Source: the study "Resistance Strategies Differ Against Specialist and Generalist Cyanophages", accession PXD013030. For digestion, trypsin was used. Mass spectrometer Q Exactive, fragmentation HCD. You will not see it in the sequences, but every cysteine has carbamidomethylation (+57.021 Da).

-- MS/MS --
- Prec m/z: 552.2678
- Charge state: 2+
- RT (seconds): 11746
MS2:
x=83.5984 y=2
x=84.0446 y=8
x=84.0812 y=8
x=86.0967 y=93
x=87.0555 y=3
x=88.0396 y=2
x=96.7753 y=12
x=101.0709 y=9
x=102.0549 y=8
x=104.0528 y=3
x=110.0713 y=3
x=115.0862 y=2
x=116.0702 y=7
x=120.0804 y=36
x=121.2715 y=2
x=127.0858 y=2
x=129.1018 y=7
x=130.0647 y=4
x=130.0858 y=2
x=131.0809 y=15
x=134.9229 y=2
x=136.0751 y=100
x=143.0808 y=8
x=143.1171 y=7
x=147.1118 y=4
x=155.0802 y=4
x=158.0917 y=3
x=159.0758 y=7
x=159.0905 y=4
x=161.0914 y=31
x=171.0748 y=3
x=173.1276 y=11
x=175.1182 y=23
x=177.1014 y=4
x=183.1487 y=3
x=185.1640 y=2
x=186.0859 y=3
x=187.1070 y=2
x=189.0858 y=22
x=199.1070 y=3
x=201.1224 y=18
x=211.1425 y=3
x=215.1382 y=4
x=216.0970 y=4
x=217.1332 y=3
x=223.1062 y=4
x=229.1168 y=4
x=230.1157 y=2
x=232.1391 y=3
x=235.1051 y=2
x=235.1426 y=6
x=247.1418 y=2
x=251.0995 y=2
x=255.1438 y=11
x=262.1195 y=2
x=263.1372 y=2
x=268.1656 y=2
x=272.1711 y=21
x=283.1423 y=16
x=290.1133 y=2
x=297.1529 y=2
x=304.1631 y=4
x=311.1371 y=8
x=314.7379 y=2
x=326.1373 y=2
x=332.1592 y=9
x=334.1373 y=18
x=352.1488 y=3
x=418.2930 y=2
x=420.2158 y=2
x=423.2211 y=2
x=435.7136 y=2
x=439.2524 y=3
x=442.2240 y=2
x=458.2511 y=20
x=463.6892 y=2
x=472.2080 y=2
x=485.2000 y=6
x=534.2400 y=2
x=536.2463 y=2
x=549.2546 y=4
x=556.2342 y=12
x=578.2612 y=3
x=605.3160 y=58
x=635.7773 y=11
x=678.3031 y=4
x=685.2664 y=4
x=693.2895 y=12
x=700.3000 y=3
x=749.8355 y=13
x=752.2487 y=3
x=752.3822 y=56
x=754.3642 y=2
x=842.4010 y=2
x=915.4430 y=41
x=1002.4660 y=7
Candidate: TSYFFWPR
Estimated confidence: firm
Formula: C56H70N12O12
Calculated mass: 1102.5236 Da
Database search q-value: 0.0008
Observed mass: 1102.521 Da
Peptide ends: one end was not made by the enzyme
Annotated peaks: [(120.08, "Imm-F"), (136.08, "Imm-Y"), (158.09, "y1-NH3"), (159.09, "Imm-W"), (161.09, "a2"), (171.07, "b2-H2O"), (175.12, "y1"), (189.09, "b2"), (223.11, "int. SY-CO"), (251.10, "int. SY"), (255.14, "y2-NH3"), (272.17, "y2"), (283.14, "int. YF-CO"), (311.14, "int. YF"), (334.14, "b3-H2O"), (352.15, "b3"), (458.25, "y3"), (605.32, "y4"), (752.38, "y5"), (915.44, "y6"), (1002.47, "y7")]